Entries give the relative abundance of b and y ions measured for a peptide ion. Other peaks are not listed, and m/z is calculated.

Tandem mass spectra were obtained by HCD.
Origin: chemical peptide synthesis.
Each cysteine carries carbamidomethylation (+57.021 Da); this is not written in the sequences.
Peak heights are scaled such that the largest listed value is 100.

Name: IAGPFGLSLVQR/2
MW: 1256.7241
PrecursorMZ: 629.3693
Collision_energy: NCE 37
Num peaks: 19
175.119 12 y1
185.128 13 b2
242.150 5 b3
303.178 7 y2
339.203 1 b4
402.246 10 y3
460.272 1 y8^2+
486.271 1 b5
508.798 15 y9^2+
515.330 12 y4
537.309 3 y10^2+
543.293 3 b6
602.362 60 y5
715.446 25 y6
772.468 100 y7
919.536 54 y8
1016.589 14 y9
1073.610 33 y10
1144.647 18 y11

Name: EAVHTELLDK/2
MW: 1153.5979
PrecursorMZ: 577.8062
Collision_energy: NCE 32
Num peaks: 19
147.113 74 y1
201.087 55 b2
262.140 73 y2
300.155 6 b3
375.224 22 y3
428.232 100 y7^2+
437.214 27 b4
477.766 31 y8^2+
488.308 15 y4
513.285 24 y9^2+
538.262 13 b5
617.350 12 y5
667.305 19 b6
718.398 64 y6
780.389 28 b7
855.457 73 y7
893.473 11 b8
954.525 12 y8
1008.500 12 b9

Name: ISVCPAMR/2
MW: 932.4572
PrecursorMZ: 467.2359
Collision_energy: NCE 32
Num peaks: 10
175.119 26 y1
201.123 25 b2
237.628 5 y4^2+
306.159 2 y2
317.644 16 y5^2+
377.197 5 y3
474.249 99 y4
634.280 84 y5
733.348 67 y6
820.380 100 y7

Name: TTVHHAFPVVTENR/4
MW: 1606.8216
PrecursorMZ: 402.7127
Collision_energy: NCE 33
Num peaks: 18
175.119 24 y1
203.103 11 b2
260.130 6 y4^2+
288.648 2 b5^2+
289.162 52 y2
324.167 13 b6^2+
359.198 2 y6^2+
397.701 47 b7^2+
418.204 40 y3
439.230 5 b4
446.227 25 b8^2+
495.761 4 b9^2+
519.252 100 y4
576.289 11 b5
618.321 22 y5
647.326 29 b6
794.394 66 b7
990.516 3 b9

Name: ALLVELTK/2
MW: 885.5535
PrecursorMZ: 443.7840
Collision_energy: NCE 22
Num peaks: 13
147.113 1 y1
185.128 37 b2
248.160 2 y2
298.213 8 b3
351.723 13 y6^2+
361.245 2 y3
397.281 1 b4
408.265 5 y7^2+
490.287 10 y4
526.324 1 b5
589.356 33 y5
702.440 100 y6
815.524 3 y7

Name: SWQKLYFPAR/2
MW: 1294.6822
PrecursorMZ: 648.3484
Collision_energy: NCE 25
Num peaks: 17
175.119 13 y1
274.119 44 b2
343.209 35 y3
402.177 33 b3
447.763 11 y7^2+
490.277 45 y4
511.793 40 y8^2+
530.272 8 b4
604.832 12 y9^2+
643.356 49 b5
653.341 96 y5
766.425 100 y6
806.420 21 b6
894.520 67 y7
953.488 13 b7
1022.578 36 y8
1121.578 2 b9

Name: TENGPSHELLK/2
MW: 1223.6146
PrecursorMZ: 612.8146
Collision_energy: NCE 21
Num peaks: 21
147.113 18 y1
231.098 29 b2
260.197 9 y2
345.140 8 b3
373.281 6 y3
402.162 9 b4
412.237 2 y7^2+
440.748 4 y8^2+
497.769 100 y9^2+
502.324 4 y4
539.762 2 b10^2+
562.291 8 y10^2+
639.382 3 y5
723.306 3 b7
726.414 2 y6
823.467 17 y7
852.348 5 b8
880.489 19 y8
965.432 8 b9
994.532 29 y9
1078.516 22 b10

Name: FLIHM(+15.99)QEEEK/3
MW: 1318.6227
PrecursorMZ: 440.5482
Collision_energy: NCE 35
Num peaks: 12
147.113 77 y1
261.160 17 b2
276.155 23 y2
405.198 8 y3
473.700 100 y7^2+
511.303 11 b4
530.242 36 y8^2+
534.241 10 y4
586.784 18 y9^2+
662.299 8 y5
809.335 30 y6
946.393 13 y7

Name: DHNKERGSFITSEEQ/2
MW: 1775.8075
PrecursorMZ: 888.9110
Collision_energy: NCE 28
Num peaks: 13
147.076 60 y1
253.093 34 b2
367.136 21 b3
592.794 21 b10^2+
593.241 14 y5
643.318 22 b11^2+
686.834 12 b12^2+
751.355 55 b13^2+
780.375 16 b6
815.876 100 b14^2+
831.398 50 y14^2+
1153.548 11 y10
1184.581 33 b10